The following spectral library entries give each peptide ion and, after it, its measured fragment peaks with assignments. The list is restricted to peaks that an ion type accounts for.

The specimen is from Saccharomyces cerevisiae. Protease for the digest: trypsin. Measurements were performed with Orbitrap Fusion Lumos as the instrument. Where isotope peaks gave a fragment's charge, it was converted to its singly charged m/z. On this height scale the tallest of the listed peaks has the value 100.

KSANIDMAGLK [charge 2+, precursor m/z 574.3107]
picco 1019.520: 100 <y(10)>
picco 1147.608: 64 <precursor>
picco 932.488: 43 <y(9)>
picco 634.323: 25 <y(6)>
picco 888.425: 24 <b(9)>
picco 519.296: 21 <y(5)>
picco 747.410: 19 <y(7)>
picco 861.449: 18 <y(8)>
picco 1001.509: 16 <b(10)>
picco 317.218: 14 <y(3)>
picco 388.255: 11 <y(4)>
picco 629.325: 9 <b(6)>
picco 565.305: 8 <precursor-H2O^2>
picco 260.196: 7 <y(2)>
picco 216.134: 6 <b(2)>
picco 384.188: 6 <b(4)-NH3>
picco 199.107: 5 <b(2)-NH3>
picco 198.123: 4 <b(2)-H2O>
picco 201.123: 4 <internal-ID-CO>
picco 973.514: 4 <a(10)>
picco 287.171: 3 <b(3)>
picco 870.414: 3 <b(9)-H2O>
picco 1002.499: 3 <y(10)-NH3>
picco 343.160: 3 <internal-NID>
picco 514.298: 3 <b(5)>
picco 760.361: 3 <b(7)>
picco 375.134: 3 <internal-DMAG>
picco 186.087: 3 <internal-AN>
picco 831.404: 3 <b(8)>
picco 229.118: 3 <internal-ID>
picco 273.119: 3 <internal-SAN>
picco 486.305: 3 <a(5)>
Posterior probability: 0.99

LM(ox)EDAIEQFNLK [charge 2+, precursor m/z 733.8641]
picco 1206.605: 100 <y(10)>
picco 778.412: 58 <y(6)>
picco 1077.562: 38 <y(9)>
picco 962.533: 31 <y(8)>
picco 261.127: 27 <b(2)>
picco 300.156: 25 <internal-DAI>
picco 891.495: 24 <y(7)>
picco 197.129: 18 <b(2)-CH4SO>
picco 521.310: 18 <y(4)>
picco 701.866: 17 <precursor-CH4SO^2>
picco 1188.595: 15 <y(10)-H2O>
picco 374.241: 14 <y(3)>
picco 649.370: 14 <y(5)>
picco 576.235: 8 <b(5)>
picco 326.172: 7 <b(3)-CH4SO>
picco 390.174: 6 <b(3)>
picco 874.476: 6 <y(7)-NH3>
picco 392.113: 6 <internal-M(ox)ED>
picco 316.115: 6 <internal-EDA>
picco 260.197: 6 <y(2)>
picco 760.402: 5 <y(6)-H2O>
picco 463.153: 5 <internal-M(ox)EDA>
Posterior probability: 0.99

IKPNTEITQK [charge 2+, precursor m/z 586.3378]
picco 930.490: 100 <y(8)>
picco 1058.584: 10 <y(9)>
picco 1171.666: 9 <precursor>
picco 242.186: 8 <b(2)>
picco 833.437: 6 <y(7)>
picco 719.395: 5 <y(6)>
picco 442.192: 4 <internal-PNTE>
picco 555.278: 3 <internal-PNTEI>
picco 376.220: 3 <y(3)>
picco 212.103: 3 <internal-PN>
picco 912.486: 3 <y(8)-H2O>
picco 457.238: 2 <y(8)-NH3^2>
picco 913.471: 2 <y(8)-NH3>
picco 456.743: 2 <y(8)-H2O^2>
picco 257.161: 2 <y(2)-H2O>
picco 313.151: 2 <internal-PNT>
picco 275.171: 1 <y(2)>
picco 489.302: 1 <y(4)>
Posterior probability: 0.99

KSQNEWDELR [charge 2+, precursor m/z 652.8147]
picco 1304.625: 100 <precursor>
picco 1176.530: 81 <y(9)>
picco 961.439: 27 <y(7)>
picco 718.353: 24 <y(5)>
picco 288.203: 21 <y(2)>
picco 1089.505: 19 <y(8)>
picco 417.246: 15 <y(3)>
picco 847.395: 14 <y(6)>
picco 1072.476: 10 <y(8)-NH3>
picco 532.274: 9 <y(4)>
picco 1159.507: 6 <y(9)-NH3>
picco 1158.517: 6 <y(9)-H2O>
picco 216.098: 6 <internal-SQ>
picco 888.384: 5 <b(7)>
picco 643.810: 5 <precursor-H2O^2>
picco 1017.428: 5 <b(8)>
picco 198.124: 4 <b(2)-H2O>
picco 944.413: 4 <y(7)-NH3>
picco 216.134: 4 <b(2)>
picco 1071.487: 3 <y(8)-H2O>
picco 536.248: 3 <y(8)-H2O^2>
picco 199.108: 3 <b(2)-NH3>
picco 587.276: 3 <b(5)>
Posterior probability: 0.99